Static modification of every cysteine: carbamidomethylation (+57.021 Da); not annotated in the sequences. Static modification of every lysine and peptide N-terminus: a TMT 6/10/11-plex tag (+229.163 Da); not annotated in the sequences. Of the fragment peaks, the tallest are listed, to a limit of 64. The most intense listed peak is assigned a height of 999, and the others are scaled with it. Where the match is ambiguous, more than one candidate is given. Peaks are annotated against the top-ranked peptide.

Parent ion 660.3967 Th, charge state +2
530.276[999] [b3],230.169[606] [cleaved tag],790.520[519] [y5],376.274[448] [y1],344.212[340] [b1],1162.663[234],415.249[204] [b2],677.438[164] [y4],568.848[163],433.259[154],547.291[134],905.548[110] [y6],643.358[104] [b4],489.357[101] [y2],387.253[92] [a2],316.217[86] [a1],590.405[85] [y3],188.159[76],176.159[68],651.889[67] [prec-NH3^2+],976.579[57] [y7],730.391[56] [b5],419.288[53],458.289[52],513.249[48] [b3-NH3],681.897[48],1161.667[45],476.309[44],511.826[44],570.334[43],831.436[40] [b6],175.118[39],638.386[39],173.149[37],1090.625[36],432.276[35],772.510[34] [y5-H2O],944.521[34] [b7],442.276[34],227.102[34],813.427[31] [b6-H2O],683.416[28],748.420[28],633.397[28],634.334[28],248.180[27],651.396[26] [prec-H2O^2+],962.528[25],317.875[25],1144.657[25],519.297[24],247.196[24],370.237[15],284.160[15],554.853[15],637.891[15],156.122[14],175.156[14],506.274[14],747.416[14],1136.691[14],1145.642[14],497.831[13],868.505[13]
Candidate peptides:
* NAN(deam)LSTIK | 99%
Modifications: deamidation on N3
Precursor error: -5.6 ppm
Observed mass: 1318.779 Da
Order taken from the database: none

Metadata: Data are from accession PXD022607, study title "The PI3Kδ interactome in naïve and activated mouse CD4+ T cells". The origin of the sample is Mus musculus. Proteolysis was carried out with trypsin. Spectra from Q Exactive Plus, fragmentation method HCD.